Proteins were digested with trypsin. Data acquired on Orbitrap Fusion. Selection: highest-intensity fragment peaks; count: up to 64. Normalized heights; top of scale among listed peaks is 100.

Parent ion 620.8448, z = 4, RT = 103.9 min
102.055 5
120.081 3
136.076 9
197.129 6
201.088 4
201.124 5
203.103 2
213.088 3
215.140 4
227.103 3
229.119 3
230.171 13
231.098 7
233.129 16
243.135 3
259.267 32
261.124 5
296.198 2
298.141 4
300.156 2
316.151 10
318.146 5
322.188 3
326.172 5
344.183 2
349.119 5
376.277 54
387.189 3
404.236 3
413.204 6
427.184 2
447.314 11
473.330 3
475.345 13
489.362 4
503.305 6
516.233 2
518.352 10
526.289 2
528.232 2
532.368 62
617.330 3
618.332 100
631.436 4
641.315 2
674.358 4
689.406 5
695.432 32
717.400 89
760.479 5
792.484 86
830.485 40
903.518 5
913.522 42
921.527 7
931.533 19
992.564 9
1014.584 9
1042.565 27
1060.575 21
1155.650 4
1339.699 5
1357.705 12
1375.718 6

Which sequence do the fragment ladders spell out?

The 4+ precursor at m/z 620.8448 corresponds to a neutral mass of 2479.350 Da.

Beginning at water plus a proton (19.018), read the y ions from the C-terminus:
y1 376.277: +357.259 = K(+229.16)
y2 475.345: +99.068 = V
y3 532.368: +57.023 = G
y4 695.432: +163.064 = Y
y5 792.484: +97.052 = P
y6 921.527: +129.043 = E
y7 992.564: +71.037 = A
Gap from the last y ion to MH+: 1487.79 = a gap, not read here

b series, read from the N-terminus, starting from a proton (1.007):
b2 404.236: +403.229 = a mass that would fit S + S, after taking off the terminal +229.16
b3 503.305: +99.069 = V
b4 618.332: +115.027 = D
b5 717.400: +99.068 = V
b6 830.485: +113.085 = L/I
b7 931.533: +101.048 = T
b8 1060.575: +129.042 = E
b ion 1375.718: +315.143 = a gap, not read here

Given the precursor mass, the b ion at 1375.718 and the y ion at 992.564 break bonds that are 113.08 apart: L/I

Together the steps give (403.229 Da)VDVLTE(315.143 Da)LAEPYGVK[TMT6plex], with each open stretch written as its mass. L stands for leucine or isoleucine, which have the same mass.

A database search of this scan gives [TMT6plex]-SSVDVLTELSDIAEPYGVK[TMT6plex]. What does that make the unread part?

- [TMT6plex]-SS: calculated 403.227, observed 403.229
- LSD: calculated 315.143, observed 315.143
Calculated mass 2479.346 Da; observed 2479.350 Da.

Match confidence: 0.99
Annotation:
m/z 376.277: y1
m/z 475.345: y2
m/z 532.368: y3
m/z 695.432: y4
m/z 792.484: y5
m/z 921.527: y6
m/z 992.564: y7
m/z 404.236: b2
m/z 503.305: b3
m/z 618.332: b4
m/z 717.400: b5
m/z 830.485: b6
m/z 931.533: b7
m/z 1060.575: b8
m/z 1375.718: b11
m/z 903.518: y6-H2O
m/z 913.522: b7-H2O
m/z 1042.565: b8-H2O
m/z 1155.650: b9-H2O
m/z 1357.705: b11-H2O
m/z 689.406: a5
m/z 197.129: LT-H2O internal
m/z 201.088: AE internal
m/z 201.124: LS internal
m/z 203.103: TE-CO internal
m/z 213.088: TE-H2O internal
m/z 215.140: LT internal
m/z 227.103: EP internal
m/z 229.119: DI internal
m/z 231.098: TE internal
m/z 233.129: PY-CO internal
m/z 243.135: EL internal
m/z 261.124: PY internal
m/z 298.141: AEP internal
m/z 300.156: DIA internal
m/z 316.151: LSD internal
m/z 318.146: PYG internal
m/z 326.172: LTE-H2O internal
m/z 344.183: LTE internal
m/z 387.189: SDIA internal
m/z 102.055: Imm-E
m/z 136.076: Imm-Y
m/z 230.171: cleaved tag